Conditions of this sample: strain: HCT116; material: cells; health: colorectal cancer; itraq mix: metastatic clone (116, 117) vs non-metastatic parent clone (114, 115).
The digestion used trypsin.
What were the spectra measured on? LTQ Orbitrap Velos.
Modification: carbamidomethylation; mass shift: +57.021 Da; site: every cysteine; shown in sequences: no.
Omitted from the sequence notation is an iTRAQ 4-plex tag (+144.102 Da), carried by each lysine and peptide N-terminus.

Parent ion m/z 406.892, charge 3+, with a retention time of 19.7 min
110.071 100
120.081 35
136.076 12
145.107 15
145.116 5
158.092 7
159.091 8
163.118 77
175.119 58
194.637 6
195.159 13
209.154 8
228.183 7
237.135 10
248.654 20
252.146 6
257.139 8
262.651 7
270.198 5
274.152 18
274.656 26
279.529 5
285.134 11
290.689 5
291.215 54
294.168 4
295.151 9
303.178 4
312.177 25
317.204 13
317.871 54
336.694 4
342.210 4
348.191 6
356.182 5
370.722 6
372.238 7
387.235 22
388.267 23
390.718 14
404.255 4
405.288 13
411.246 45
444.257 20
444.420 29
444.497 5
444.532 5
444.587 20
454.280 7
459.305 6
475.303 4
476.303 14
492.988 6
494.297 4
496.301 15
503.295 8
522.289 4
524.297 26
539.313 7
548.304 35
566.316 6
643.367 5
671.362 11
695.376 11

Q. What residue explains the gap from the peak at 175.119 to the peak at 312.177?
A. They sit 137.058 apart, and that matches histidine (H) (residue mass 137.059).

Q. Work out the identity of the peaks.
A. 175.119: y1 +R, 312.177: y2 +H, 411.246: y3 +V, 548.304: y4 +H, 274.656: y4 2+, 695.376: y5 +F, 348.191: y5 2+, 274.152: b1 +E, 387.235: b2 +I, 524.297: b3 +H, 262.651: b3 2+, 671.362: b4 +F, 158.092: y1-NH3, 294.168: y2-H2O, 295.151: y2-NH3, 496.301: a3, 643.367: a4, 237.135: internal HV, 257.139: internal HF-CO, 285.134: internal HF, 110.071: immonium H, 120.081: immonium F

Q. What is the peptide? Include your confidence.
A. EIHFHVHR
Confidence in the match: 99%

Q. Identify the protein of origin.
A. Lysocardiolipin acyltransferase 1 (LCLAT1, Q6UWP7), residues 280 to 287.